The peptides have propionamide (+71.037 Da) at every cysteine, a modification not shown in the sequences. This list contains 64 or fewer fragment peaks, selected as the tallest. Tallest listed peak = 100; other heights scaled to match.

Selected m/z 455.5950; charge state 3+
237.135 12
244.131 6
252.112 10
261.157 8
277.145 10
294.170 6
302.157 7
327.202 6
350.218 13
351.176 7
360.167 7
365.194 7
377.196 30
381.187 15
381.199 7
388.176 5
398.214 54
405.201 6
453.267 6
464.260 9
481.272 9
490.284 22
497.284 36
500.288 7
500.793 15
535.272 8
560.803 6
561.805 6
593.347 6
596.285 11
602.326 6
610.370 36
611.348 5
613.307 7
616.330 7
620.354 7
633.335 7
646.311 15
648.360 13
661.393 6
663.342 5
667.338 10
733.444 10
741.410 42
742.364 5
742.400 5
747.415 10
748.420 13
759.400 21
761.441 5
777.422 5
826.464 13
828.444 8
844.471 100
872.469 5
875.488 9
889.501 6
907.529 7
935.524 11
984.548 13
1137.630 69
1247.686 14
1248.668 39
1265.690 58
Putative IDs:
1) VQHRPSGLIMAR: secure, 99%
Modifications: none
Elemental formula: C58H101N21O15S
Error: +9.1 ppm
Intensity explained: 50%
Backbone bonds with an ion: 7 of 11
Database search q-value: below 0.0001
Measured neutral mass: 1363.763 Da
Residues whose order the peaks leave open: S6-L8, M10-R12
Ion assignments: 377.20 is y_3 | 490.28 is y_4 | 747.42 is y_7 | 844.47 is y_8 | 500.79 is y_9(2+) | 1137.63 is y_10 | 1265.69 is y_11 | 365.19 is b_3 | 875.49 is b_8 | 360.17 is y_3-NH3 | 237.14 is y_4-NH3(2+) | 826.46 is y_8-H2O | 560.80 is y_10-NH3(2+) | 1247.69 is y_11-H2O | 1248.67 is y_11-NH3 | 294.17 is internal HR | 398.21 is internal RPSG

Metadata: Species sampled: Homo sapiens. Conditions of this sample: material: cerebral cortex; clinical group: Alzheimer disease; extract: sarkosyl-insoluble fraction. The digestion used trypsin. Data acquired on timsTOF Pro.